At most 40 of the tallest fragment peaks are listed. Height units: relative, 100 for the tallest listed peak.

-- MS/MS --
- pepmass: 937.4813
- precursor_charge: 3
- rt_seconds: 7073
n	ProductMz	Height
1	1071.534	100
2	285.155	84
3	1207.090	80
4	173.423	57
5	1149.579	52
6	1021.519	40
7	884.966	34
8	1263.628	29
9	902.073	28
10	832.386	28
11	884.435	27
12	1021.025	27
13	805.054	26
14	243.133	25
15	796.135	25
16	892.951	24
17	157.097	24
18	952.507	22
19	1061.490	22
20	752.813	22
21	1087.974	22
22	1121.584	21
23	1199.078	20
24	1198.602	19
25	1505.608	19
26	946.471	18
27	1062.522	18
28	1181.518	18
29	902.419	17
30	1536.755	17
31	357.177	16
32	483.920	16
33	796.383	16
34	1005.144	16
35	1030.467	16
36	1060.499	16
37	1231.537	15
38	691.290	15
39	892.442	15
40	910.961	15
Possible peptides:
* GVQIDGVTGSITFNETGDANKDIAFIK, 90%
Elemental formula: C123H196N32O43
Calculated mass: 2809.4134 Da
Bond coverage: 6 of 26
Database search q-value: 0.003
Residues the ladder does not order: G1-V2, G6-V7, T8-I11, T12-K27
Matched peaks: b2 157.097, b3 285.155, int. QID 357.177, y16++ 892.442, y16++ isotope 892.951, y20-H2O++ 1062.522, y20++ 1071.534, y22++ 1149.579, y23++ 1207.090, y24++ 1263.628

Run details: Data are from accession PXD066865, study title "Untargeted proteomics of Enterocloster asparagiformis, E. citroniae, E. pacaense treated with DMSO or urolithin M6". Sample conditions: material: cell lysate; treatment: vehicle (DMSO); time: 4 h. Enzyme: trypsin. Instrument | Orbitrap Fusion.